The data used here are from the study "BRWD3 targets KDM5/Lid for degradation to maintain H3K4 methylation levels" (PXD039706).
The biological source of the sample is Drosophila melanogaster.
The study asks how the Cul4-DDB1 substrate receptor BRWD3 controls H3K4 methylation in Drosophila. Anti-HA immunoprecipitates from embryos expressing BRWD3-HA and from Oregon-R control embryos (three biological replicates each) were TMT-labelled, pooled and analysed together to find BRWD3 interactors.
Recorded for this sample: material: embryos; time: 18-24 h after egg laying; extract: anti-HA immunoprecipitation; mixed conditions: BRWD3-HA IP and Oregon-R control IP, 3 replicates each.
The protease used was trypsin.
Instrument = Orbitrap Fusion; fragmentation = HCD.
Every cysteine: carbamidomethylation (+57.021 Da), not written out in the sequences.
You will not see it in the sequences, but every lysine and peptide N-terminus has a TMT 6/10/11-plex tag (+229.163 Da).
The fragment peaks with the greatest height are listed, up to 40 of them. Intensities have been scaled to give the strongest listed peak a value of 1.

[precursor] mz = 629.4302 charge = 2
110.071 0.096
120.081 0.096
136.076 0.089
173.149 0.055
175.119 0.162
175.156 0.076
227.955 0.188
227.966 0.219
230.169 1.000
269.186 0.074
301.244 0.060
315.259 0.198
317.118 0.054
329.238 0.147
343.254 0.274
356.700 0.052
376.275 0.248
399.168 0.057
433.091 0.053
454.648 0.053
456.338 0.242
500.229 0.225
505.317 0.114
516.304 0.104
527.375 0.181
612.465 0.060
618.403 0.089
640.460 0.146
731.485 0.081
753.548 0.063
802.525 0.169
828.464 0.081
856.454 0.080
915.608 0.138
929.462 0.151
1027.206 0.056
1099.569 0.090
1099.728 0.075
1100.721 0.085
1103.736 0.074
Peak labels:
230.169 → intact tag
315.259 → a1
343.254 → b1
376.275 → y1
456.338 → b2
505.317 → y2
527.375 → b3
612.465 → a4
618.403 → y3
640.460 → b4
731.485 → y4
753.548 → b5
802.525 → y5
915.608 → y6
Plausible peptides:
  LIAILEK | 45%
  LLALLEK | 45%
  IIALLEK | 5%
Measured neutral mass: 1256.846 Da